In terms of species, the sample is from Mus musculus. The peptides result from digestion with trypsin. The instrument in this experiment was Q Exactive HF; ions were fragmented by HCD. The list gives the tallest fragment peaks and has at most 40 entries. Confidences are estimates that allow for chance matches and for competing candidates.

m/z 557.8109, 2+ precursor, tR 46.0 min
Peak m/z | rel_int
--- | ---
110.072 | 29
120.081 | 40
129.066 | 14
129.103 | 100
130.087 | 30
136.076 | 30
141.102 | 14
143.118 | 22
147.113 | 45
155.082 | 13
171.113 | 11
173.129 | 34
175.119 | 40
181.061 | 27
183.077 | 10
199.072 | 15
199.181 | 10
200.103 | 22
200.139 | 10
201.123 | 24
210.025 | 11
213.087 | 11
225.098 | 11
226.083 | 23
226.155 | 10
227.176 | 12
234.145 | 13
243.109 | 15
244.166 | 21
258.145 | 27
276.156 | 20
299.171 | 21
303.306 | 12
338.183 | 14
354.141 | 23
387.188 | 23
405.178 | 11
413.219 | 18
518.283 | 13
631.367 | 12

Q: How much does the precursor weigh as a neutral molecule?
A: 1113.607 Da [(m/z − 1.00728) × 2].

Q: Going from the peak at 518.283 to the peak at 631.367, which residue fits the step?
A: The separation is 113.084, consistent with leucine or isoleucine (L/I) at residue mass 113.084.

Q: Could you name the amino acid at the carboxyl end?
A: Lysine, symbol K.

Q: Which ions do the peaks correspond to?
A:
129.103 → y1-H2O
147.113 → y1
130.087 → y1-NH3
258.145 → y2-H2O
226.083 → b2-NH3
387.188 → y3-H2O
354.141 → b3-NH3
276.156 → y2
243.109 → b2
518.283 → y4
631.367 → y5
225.098 → b2-H2O

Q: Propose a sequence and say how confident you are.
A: QNQILLEEK
Assignment confidence: confident, 99%

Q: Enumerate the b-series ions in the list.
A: b2.

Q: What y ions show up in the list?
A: y1, y2, y4 and y5.

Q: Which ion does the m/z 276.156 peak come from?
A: The ion y2 accounts for m/z 276.156: the last 2 residues (EK), charge 1+.

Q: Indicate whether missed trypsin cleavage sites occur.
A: None present.